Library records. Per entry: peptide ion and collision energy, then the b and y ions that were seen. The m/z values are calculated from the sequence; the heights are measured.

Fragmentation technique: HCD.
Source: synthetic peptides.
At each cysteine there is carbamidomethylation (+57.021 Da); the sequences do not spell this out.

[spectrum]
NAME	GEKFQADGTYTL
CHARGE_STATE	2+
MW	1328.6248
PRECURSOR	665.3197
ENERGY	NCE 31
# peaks
* (132.102 2425) "y1"
* (187.071 997) "b2"
* (233.150 9999) "y2"
* (315.166 677) "b3"
* (396.213 446) "y3"
* (462.235 1826) "b4"
* (467.717 162) "b9²⁺"
* (572.288 395) "y10²⁺"
* (590.293 2387) "b5"
* (599.772 590) "b11²⁺"
* (661.330 1647) "b6"
* (740.346 261) "y7"
* (776.357 1753) "b7"
* (833.379 1214) "b8"
* (934.427 3811) "b9"
* (1097.490 2646) "b10"
* (1143.568 309) "y10"
* (1198.537 477) "b11"

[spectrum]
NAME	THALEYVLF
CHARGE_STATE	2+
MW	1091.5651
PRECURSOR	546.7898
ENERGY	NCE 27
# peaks
* (166.086 4687) "y1"
* (239.114 249) "b2"
* (279.170 3579) "y2"
* (310.151 423) "b3"
* (358.174 295) "b6²⁺"
* (378.239 40) "y3"
* (407.708 620) "b7²⁺"
* (423.235 493) "b4"
* (464.250 86) "b8²⁺"
* (552.278 1332) "b5"
* (715.341 5512) "b6"
* (814.409 9999) "b7"
* (927.493 2231) "b8"

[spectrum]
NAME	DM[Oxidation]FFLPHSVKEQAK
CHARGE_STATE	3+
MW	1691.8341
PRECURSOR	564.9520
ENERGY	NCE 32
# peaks
* (147.113 2477) "y1"
* (263.070 4731) "b2"
* (395.227 575) "y7²⁺"
* (410.138 1003) "b3"
* (463.756 1816) "y8²⁺"
* (475.251 442) "y4"
* (512.283 9999) "y9²⁺"
* (568.825 1941) "y10²⁺"
* (603.346 779) "y5"
* (642.359 2339) "y11²⁺"
* (702.414 878) "y6"
* (715.893 5004) "y12²⁺"
* (789.446 2458) "y7"
* (926.505 525) "y8"
* (1023.558 3015) "y9"

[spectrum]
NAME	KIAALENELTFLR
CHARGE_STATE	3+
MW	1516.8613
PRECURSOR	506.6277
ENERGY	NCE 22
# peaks
* (175.119 395) "y1"
* (218.139 160) "y3²⁺"
* (242.186 165) "b2"
* (249.176 18) "b5²⁺"
* (268.663 815) "y4²⁺"
* (288.203 718) "y2"
* (313.223 431) "b3"
* (313.697 298) "b6²⁺"
* (325.205 703) "y5²⁺"
* (370.719 365) "b7²⁺"
* (384.261 776) "b4"
* (389.727 60) "y6²⁺"
* (435.271 2386) "y3"
* (446.748 493) "y7²⁺"
* (491.782 469) "b9²⁺"
* (497.345 1909) "b5"
* (511.269 149) "y8²⁺"
* (536.319 9999) "y4"
* (542.306 538) "b10²⁺"
* (567.811 78) "y9²⁺"
* (603.330 32) "y10²⁺"
* (626.387 1599) "b6"
* (649.403 3779) "y5"
* (695.390 64) "y12²⁺"
* (740.430 1131) "b7"
* (778.446 584) "y6"
* (869.473 3298) "b8"
* (892.489 455) "y7"
* (982.557 359) "b9"
* (1083.604 45) "b10"
* (1230.673 16) "b11"

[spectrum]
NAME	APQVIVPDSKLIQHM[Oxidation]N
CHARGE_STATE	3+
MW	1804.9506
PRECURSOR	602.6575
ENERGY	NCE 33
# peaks
* (133.061 730) "y1"
* (169.097 2015) "b2"
* (280.096 1473) "y2"
* (297.156 1833) "b3"
* (396.224 2272) "b4"
* (417.155 2461) "y3"
* (450.242 234) "y7²⁺"
* (493.758 3532) "y8²⁺"
* (509.308 1305) "b5"
* (545.214 1343) "y4"
* (551.271 363) "y9²⁺"
* (599.798 9999) "y10²⁺"
* (608.377 1079) "b6"
* (649.332 2717) "y11²⁺"
* (658.298 1731) "y5"
* (705.874 1278) "y12²⁺"
* (755.408 1521) "y13²⁺"
* (771.382 1974) "y6"
* (819.438 580) "y14²⁺"
* (820.456 160) "b8"
* (899.477 286) "y7"
* (986.509 514) "y8"
* (1101.536 373) "y9"
* (1198.589 4025) "y10"
* (1297.657 467) "y11"
* (1410.741 276) "y12"

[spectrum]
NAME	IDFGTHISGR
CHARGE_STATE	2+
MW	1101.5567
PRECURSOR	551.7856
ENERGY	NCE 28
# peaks
* (175.119 274) "y1"
* (229.118 1422) "b2"
* (232.140 308) "y2"
* (285.161 789) "y5²⁺"
* (319.172 1606) "y3"
* (335.685 394) "y6²⁺"
* (364.196 1252) "y7²⁺"
* (376.187 169) "b3"
* (432.257 1521) "y4"
* (433.208 146) "b4"
* (437.730 9999) "y8²⁺"
* (495.244 4511) "y9²⁺"
* (534.256 335) "b5"
* (569.315 2097) "y5"
* (670.363 823) "y6"
* (671.315 550) "b6"
* (727.385 2269) "y7"
* (784.399 500) "b7"
* (871.431 135) "b8"
* (874.453 1867) "y8"
* (989.480 1449) "y9"

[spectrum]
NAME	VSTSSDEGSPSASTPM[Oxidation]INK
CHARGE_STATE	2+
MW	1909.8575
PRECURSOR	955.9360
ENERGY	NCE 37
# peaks
* (147.113 580) "y1"
* (187.108 1456) "b2"
* (261.156 3283) "y2"
* (288.155 177) "b3"
* (374.240 2241) "y3"
* (521.275 570) "y4"
* (531.268 435) "y10²⁺"
* (618.328 9999) "y5"
* (706.289 128) "b7"
* (719.376 1304) "y6"
* (763.310 163) "b8"
* (806.408 1208) "y7"
* (850.342 135) "b9"
* (877.445 646) "y8"
* (964.477 639) "y9"
* (1061.530 3567) "y10"
* (1148.562 325) "y11"
* (1205.583 845) "y12"
* (1334.626 308) "y13"
* (1449.653 116) "y14"

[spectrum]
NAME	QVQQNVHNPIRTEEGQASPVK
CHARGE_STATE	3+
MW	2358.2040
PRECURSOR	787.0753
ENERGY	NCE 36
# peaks
* (147.113 9877) "y1"
* (228.134 3491) "b2"
* (246.181 2453) "y2"
* (343.234 9999) "y3"
* (356.193 2678) "b3"
* (430.266 3264) "y4"
* (686.383 1859) "y7"
* (706.381 3857) "y13²⁺"
* (763.402 3889) "y14²⁺"
* (815.426 1222) "y8"
* (831.932 3486) "y15²⁺"
* (865.932 1385) "b15²⁺"
* (881.466 2392) "y16²⁺"
* (938.487 2746) "y17²⁺"
* (944.468 1124) "y9"
* (948.465 1350) "b8"
* (1002.516 1772) "y18²⁺"
* (1057.522 1501) "b19²⁺"
* (1066.546 2359) "y19²⁺"
* (1411.754 1758) "y13"

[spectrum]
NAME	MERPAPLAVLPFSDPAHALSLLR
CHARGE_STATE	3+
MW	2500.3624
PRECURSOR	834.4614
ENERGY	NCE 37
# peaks
* (175.119 1282) "y1"
* (341.671 1164) "b6²⁺"
* (398.213 669) "b7²⁺"
* (405.253 1742) "y7²⁺"
* (417.191 556) "b3"
* (433.731 2196) "b8²⁺"
* (440.772 477) "y8²⁺"
* (483.265 635) "b9²⁺"
* (488.319 877) "y4"
* (489.298 2035) "y9²⁺"
* (585.281 1066) "b5"
* (590.328 502) "y11²⁺"
* (601.403 1509) "y5"
* (663.862 361) "y12²⁺"
* (672.440 2942) "y6"
* (712.388 1911) "y13²⁺"
* (795.418 1515) "b7"
* (809.499 1557) "y7"
* (866.455 6010) "b8"
* (880.536 1177) "y8"
* (965.524 4921) "b9"
* (977.589 9999) "y9"
* (1078.608 2812) "b10"
* (1092.616 854) "y10"
* (1179.648 1706) "y11"
* (1326.716 637) "y12"
* (1423.769 3838) "y13"
* (1524.788 1595) "b14"

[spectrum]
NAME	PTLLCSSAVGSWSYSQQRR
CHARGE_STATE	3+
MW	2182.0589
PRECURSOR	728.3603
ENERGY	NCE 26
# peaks
* (175.119 1300) "y1"
* (199.108 1489) "b2"
* (312.192 1903) "b3"
* (425.276 1067) "b4"
* (585.307 430) "b5"
* (627.802 875) "y10²⁺"
* (677.337 457) "y11²⁺"
* (712.855 565) "y12²⁺"
* (756.371 1598) "y13²⁺"
* (799.887 4575) "y14²⁺"
* (879.902 9999) "y15²⁺"
* (936.445 7470) "y16²⁺"
* (992.987 6586) "y17²⁺"
* (1043.510 3220) "y18²⁺"

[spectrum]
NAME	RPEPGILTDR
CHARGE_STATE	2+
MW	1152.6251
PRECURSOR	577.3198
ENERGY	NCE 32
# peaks
* (175.119 9999) "y1"
* (254.161 2002) "b2"
* (290.146 223) "y2"
* (383.204 3508) "b3"
* (386.222 761) "y7²⁺"
* (504.278 422) "y4"
* (650.362 2329) "b6"
* (763.446 2361) "b7"
* (771.436 6889) "y7"
* (864.494 713) "b8"
* (900.479 1363) "y8"
* (979.521 8471) "b9"
* (997.531 5165) "y9"